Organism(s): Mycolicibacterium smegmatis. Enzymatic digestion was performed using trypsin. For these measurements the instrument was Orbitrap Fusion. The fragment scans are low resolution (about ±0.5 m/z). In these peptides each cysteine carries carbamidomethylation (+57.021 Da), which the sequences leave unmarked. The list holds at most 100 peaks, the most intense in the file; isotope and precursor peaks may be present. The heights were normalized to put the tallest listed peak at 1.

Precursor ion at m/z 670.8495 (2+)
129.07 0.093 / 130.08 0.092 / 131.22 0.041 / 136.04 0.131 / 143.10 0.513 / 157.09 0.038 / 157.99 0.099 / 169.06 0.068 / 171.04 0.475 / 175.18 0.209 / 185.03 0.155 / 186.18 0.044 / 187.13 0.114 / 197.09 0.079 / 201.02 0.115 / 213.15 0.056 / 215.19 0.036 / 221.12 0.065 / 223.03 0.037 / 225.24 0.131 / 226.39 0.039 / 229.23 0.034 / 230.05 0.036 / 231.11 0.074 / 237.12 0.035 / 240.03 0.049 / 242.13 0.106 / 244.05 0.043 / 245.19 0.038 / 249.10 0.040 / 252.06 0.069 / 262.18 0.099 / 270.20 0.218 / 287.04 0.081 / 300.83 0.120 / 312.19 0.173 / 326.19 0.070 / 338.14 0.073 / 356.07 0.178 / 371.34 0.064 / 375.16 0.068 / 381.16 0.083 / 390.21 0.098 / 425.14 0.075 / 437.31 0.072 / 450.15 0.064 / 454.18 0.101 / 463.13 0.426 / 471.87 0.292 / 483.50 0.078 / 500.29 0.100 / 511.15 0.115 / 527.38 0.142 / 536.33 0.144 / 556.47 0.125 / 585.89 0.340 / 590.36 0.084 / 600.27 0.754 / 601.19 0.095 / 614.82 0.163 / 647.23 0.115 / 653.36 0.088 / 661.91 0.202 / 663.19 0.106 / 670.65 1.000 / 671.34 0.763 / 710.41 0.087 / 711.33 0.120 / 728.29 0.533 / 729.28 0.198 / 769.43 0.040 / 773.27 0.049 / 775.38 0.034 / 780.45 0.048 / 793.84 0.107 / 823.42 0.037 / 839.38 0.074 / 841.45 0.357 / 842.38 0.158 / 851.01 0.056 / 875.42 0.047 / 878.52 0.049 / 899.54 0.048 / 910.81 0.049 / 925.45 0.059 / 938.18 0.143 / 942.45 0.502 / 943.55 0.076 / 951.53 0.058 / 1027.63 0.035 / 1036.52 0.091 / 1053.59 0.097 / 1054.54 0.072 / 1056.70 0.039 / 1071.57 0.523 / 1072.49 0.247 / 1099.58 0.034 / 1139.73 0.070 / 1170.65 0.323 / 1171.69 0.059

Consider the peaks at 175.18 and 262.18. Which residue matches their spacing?
The distance between the peaks is 87.00, which fits the residue mass of serine (S), 87.03.

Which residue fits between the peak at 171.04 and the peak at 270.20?
Observed 99.16, residue mass 99.07, matched to valine (V).

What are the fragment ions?
143.10: a2, 157.09: y1-H2O, 171.04: b2, 175.18: y1, 242.13: a3, 244.05: y2-H2O, 252.06: b3-H2O, 262.18: y2, 270.20: b3, 381.16: b4-H2O, 463.13: y4, 471.87: y8++, 500.29: b5, 536.33: y9++, 585.89: y10++, 600.27: y5, 601.19: y5 isotope, 661.91: precursor-H2O++, 711.33: y6-NH3, 728.29: y6, 729.28: y6 isotope, 823.42: y7-H2O, 841.45: y7, 842.38: y7 isotope, 878.52: b8, 925.45: y8-NH3, 942.45: y8, 943.55: y8 isotope, 1071.57: y9, 1072.49: y9 isotope, 1170.65: y10, 1171.69: y10 isotope

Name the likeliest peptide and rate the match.
GIVETLQHSNSR - 99%

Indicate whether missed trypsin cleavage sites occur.
It has none.

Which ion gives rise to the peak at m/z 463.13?
Peak at m/z 463.13, assigned y4: the last 4 residues (SNSR), charge 1+.

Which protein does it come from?
L-ribulose-5-phosphate 4-epimerase (MSMEG_1714, A0QT52), residues 150 to 161.

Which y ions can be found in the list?
y1, y2, y4, y5, y6, y7, y8, y9 and y10.